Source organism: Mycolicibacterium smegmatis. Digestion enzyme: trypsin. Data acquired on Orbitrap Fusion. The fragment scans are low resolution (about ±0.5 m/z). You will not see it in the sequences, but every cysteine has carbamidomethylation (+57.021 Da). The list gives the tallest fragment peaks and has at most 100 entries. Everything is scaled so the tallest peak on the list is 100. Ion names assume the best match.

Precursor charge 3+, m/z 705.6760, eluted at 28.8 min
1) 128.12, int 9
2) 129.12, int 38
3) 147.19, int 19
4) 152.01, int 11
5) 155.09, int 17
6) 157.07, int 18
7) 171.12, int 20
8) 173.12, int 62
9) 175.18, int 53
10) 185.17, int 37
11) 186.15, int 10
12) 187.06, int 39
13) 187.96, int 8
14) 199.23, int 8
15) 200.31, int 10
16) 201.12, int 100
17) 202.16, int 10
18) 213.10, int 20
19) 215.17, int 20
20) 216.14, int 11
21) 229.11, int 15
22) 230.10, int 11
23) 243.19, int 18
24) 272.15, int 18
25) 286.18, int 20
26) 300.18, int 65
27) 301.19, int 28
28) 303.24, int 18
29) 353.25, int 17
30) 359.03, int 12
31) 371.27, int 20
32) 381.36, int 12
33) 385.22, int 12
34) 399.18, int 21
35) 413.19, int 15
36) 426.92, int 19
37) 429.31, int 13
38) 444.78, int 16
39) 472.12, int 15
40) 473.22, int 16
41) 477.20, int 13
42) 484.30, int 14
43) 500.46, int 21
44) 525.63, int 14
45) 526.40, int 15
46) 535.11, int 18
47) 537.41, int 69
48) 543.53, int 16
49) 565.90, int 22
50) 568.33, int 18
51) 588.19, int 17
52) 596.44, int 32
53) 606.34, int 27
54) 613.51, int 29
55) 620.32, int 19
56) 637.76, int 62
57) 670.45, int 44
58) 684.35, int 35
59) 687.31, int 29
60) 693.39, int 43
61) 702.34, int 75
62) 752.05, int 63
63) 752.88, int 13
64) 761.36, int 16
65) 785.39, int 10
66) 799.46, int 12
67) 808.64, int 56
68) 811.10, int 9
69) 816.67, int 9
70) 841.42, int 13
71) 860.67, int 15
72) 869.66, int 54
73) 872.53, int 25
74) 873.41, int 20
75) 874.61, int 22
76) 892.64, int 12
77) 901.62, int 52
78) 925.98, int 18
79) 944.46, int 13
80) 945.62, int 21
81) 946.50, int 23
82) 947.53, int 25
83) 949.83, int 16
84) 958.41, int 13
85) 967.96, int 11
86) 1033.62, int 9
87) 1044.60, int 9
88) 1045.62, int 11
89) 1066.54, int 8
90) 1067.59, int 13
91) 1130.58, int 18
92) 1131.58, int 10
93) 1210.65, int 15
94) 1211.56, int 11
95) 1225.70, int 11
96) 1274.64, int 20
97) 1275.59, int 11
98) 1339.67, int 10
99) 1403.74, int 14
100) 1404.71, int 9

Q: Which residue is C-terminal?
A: Arginine [R].

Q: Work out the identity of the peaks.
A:
ion	m/z
y1 +R	175.18
y2 +K	303.24
y4 +PH	537.41
y5 +M(+15.99)	684.35
y6 +T	785.39
y7 +S	872.53
y11	1130.58
y11++	565.90
y13 +GS	1274.64
y13++	637.76
y14 +E	1403.74
y14++	702.34
y15++ +V	752.05
y16++ +L	808.64
y18++ +GE	901.62
b2 +AE	201.12
b4 +IG	371.27
b8	841.42
y14-H2O++	693.39
b4-H2O	353.25
a2	173.12
a3 or y2-NH3	286.18
b14-H2O++ or b6	613.51
y11 iso1	1131.58
y13 iso1	1275.59
y14 iso1	1404.71

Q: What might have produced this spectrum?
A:
1. AEIGELVEGSGGGSSTM(+15.99)PHKR 99%

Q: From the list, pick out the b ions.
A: b2, b4 and b8.

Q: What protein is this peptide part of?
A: 3-carboxy-cis,cis-muconate cycloisomerase (MSMEI_2541, I7G8W1), residues 255 to 275.

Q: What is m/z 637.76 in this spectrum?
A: Peak m/z 637.76 -> y13++: the last 13 residues (GSGGGSSTMPHKR), charge 2+.

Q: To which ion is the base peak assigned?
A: The ion observed at m/z 201.12 is b2. It represents the first 2 residues (AE), charge 1+.